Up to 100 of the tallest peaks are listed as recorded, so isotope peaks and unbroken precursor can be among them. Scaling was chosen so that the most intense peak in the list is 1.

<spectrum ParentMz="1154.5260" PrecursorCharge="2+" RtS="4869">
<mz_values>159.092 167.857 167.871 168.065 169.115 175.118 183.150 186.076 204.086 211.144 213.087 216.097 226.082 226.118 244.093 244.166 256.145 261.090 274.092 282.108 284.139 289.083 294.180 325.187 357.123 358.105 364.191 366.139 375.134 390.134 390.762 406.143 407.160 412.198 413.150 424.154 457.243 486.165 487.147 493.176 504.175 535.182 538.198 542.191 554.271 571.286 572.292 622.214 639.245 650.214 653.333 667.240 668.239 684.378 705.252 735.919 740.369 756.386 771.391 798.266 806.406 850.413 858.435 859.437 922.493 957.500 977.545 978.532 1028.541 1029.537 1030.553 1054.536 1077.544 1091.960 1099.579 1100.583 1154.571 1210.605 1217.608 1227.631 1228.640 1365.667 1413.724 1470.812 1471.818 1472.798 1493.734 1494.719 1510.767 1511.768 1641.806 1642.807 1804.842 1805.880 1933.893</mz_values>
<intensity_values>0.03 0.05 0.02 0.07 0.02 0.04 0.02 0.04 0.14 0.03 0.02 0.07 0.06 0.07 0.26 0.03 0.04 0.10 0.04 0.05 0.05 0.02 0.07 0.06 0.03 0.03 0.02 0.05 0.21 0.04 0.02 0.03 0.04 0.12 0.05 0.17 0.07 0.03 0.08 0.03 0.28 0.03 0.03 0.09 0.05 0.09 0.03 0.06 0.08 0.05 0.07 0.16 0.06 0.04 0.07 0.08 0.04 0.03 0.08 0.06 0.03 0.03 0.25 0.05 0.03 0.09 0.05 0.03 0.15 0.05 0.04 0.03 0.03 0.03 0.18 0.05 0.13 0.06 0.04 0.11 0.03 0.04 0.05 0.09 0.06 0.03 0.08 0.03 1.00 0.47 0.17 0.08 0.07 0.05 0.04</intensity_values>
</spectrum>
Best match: NEMEYMPWQAAVSSLNYFK (almost certain)
Mods: none
Error: +1.5 ppm
Matched intensity: 71%
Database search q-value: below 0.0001
Species: Bos taurus
Measured neutral mass: 2307.037 Da
Stretches of unproven order: N1-E2, F18-K19
Annotated peaks:
y2+: 294.180
y3+: 457.243
y4+: 571.286
y5+: 684.378
y6+: 771.391
y7+: 858.435
y8+: 957.500
y9+: 1028.541
y10+: 1099.579
y11+: 1227.631
y12+: 1413.724
y13+: 1510.767
y14+: 1641.806
y15+: 1804.842
y16+: 1933.893
b2+: 244.093
b3+: 375.134
b4+: 504.175
b5+: 667.240
b6+: 798.266
y11-NH3+: 1210.605
y13-NH3+: 1493.734
b2-H2O+: 226.082
b3-H2O+: 357.123
b3-NH3+: 358.105
b4-H2O+: 486.165
b4-NH3+: 487.147
b5-NH3+: 650.214
a2+: 216.097
a5+: 639.245
int(PW-CO): 256.145
int(EM): 261.090
int(PW): 284.139
int(EME): 390.134
int(MEY-H2O): 406.143
int(PWQ): 412.198
int(MEY): 424.154
int(PWQAA): 554.271
immonium W: 159.092
y4+ isotope: 572.292
b5+ isotope: 668.239
y7+ isotope: 859.437
y9+ isotope: 1029.537
y10+ isotope: 1100.583
y11+ isotope: 1228.640
y13+ isotope: 1511.768
y14+ isotope: 1642.807

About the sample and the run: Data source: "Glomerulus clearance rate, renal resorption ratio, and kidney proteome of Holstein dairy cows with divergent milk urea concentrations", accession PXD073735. The analysed material came from Bos taurus. Peptides were produced with trypsin as the protease. Tandem mass spectra were obtained on Q Exactive HF.